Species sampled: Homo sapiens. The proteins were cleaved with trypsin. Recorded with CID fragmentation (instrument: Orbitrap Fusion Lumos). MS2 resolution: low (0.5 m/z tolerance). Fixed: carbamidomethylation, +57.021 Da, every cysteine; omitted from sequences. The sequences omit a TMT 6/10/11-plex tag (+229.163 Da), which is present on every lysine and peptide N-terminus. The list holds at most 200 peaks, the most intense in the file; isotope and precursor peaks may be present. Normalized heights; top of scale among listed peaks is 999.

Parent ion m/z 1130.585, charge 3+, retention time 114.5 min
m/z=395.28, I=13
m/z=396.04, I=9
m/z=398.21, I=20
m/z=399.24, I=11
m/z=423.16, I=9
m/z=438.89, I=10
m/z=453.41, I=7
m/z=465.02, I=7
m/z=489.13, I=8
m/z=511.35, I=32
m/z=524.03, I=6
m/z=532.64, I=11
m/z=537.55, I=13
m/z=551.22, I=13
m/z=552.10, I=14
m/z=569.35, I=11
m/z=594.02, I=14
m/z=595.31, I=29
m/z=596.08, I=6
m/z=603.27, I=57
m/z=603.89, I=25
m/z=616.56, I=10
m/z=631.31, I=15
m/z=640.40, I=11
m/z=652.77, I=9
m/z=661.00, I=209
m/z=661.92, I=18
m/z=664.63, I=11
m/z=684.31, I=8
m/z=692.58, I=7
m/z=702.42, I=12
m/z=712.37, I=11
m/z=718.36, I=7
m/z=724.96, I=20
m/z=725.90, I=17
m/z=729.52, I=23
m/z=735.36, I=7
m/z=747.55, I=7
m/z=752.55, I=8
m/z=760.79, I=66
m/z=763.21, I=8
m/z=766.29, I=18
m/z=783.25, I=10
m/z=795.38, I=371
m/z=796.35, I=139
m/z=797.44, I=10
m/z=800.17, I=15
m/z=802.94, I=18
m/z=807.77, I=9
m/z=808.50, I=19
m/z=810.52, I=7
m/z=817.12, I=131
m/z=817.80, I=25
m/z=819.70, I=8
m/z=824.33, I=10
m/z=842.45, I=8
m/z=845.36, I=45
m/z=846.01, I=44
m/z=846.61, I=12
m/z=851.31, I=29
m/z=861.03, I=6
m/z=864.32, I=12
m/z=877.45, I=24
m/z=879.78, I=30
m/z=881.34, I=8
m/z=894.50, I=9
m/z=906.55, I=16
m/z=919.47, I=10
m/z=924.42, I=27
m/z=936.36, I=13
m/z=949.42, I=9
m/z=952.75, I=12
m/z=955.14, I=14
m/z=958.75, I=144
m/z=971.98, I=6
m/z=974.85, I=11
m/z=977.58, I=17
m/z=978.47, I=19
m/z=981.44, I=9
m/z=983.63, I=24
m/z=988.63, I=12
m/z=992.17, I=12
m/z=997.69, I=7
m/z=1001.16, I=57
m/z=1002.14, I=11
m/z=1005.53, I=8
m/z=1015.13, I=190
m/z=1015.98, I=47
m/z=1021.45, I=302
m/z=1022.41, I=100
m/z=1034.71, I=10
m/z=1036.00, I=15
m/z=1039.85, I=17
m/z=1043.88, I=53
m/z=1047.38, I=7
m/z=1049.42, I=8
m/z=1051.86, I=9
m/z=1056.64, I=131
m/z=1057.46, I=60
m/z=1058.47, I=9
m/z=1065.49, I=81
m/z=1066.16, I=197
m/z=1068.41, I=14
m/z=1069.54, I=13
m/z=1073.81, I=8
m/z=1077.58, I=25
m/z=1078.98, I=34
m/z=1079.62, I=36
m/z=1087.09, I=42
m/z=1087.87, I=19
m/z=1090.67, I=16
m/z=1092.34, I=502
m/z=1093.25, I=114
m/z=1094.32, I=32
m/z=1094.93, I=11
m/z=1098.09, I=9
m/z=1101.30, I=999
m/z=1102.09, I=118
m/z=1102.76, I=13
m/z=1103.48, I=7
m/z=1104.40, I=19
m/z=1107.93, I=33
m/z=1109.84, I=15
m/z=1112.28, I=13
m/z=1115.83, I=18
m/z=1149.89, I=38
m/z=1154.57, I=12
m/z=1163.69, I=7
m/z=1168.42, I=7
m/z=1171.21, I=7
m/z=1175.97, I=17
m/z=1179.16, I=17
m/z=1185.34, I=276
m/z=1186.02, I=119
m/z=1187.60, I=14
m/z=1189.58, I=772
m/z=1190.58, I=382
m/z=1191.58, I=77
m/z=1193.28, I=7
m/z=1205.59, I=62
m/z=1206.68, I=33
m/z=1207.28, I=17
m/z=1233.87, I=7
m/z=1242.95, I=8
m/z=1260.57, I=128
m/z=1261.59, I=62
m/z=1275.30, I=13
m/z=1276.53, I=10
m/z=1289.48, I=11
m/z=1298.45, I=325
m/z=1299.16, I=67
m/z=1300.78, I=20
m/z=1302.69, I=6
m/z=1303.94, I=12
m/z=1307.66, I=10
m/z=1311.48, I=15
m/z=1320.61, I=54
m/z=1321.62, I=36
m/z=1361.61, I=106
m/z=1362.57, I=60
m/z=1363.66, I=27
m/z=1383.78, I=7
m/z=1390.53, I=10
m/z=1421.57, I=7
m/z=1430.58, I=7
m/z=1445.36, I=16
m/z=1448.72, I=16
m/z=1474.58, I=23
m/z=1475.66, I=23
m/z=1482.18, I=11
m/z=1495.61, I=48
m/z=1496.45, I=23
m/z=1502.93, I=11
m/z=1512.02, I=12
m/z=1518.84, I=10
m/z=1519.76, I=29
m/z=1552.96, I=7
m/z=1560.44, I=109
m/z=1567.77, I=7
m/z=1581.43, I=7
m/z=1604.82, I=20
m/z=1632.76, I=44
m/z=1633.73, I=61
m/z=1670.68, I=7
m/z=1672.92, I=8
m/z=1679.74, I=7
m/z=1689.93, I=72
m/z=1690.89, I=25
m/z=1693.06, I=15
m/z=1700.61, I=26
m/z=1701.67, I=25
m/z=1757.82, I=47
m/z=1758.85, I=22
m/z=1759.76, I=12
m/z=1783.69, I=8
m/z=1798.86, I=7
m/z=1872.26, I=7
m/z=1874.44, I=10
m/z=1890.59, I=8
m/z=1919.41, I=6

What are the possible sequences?
RETLFTLDDQALGPELTAPAPEPPAEEPR
How sure: 99%
Also possible: none

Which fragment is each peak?
795.38 (y7) | 924.42 (y8) | 1021.45 (y9) | 511.35 (y9++) | 1189.58 (y11) | 595.31 (y11++) | 1260.57 (y12) | 1361.61 (y13) | 1474.58 (y14) | 1757.82 (y17) | 1205.59 (b8) | 603.27 (b8++) | 1320.61 (b9) | 661.00 (b9++) | 724.96 (b10++) | 1519.76 (b11) | 1632.76 (b12) | 817.12 (b12++) | 1689.93 (b13) | 958.75 (b15++) | 1015.13 (b16++) | 1065.49 (b17++) | 1101.30 (b18++) | 1185.34 (b20++) | 1298.45 (b22++) | 1056.64 (b17-H2O++) | 796.35 (y7 13C) | 1022.41 (y9 13C) | 1190.58 (y11 13C) | 1206.68 (b8 13C) | 1261.59 (y12 13C) | 1321.62 (b9 13C) | 1362.57 (y13 13C) | 1475.66 (y14 13C) | 1690.89 (b13 13C) | 1758.85 (y17 13C)

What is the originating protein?
Conserved oligomeric Golgi complex subunit 8 (COG8, Q96MW5), residues 559 to 587.

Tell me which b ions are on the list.
b8, b9, b10, b11, b12, b13, b15, b16, b17, b18, b20 and b22.